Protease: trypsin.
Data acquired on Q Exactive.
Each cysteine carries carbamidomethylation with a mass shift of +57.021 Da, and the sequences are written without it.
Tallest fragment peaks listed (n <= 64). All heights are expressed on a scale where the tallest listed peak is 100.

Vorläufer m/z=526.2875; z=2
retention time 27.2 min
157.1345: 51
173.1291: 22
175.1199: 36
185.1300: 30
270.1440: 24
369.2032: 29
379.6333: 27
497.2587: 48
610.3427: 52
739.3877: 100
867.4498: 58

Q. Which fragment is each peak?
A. {"y1": 175.1199, "y3": 369.2032, "y4": 497.2587, "y5": 610.3427, "y6": 739.3877, "y7": 867.4498, "b2": 185.1300, "a2": 157.1345}

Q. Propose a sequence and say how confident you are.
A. ALQELQHGR
Assignment confidence: secure, 99%

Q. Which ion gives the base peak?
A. That's y6 at m/z 739.3877, in other words the last 6 residues (ELQHGR), charge 1+.

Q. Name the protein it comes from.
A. Fucoxanthin chlorophyll a/c light-harvesting protein, major type (Lhcf7, B8BX93, Thalassiosira pseudonana), residues 149 to 157.

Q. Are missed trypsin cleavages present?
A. The peptide contains none.

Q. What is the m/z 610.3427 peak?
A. The m/z 610.3427 peak is y5, meaning the last 5 residues (LQHGR), charge 1+.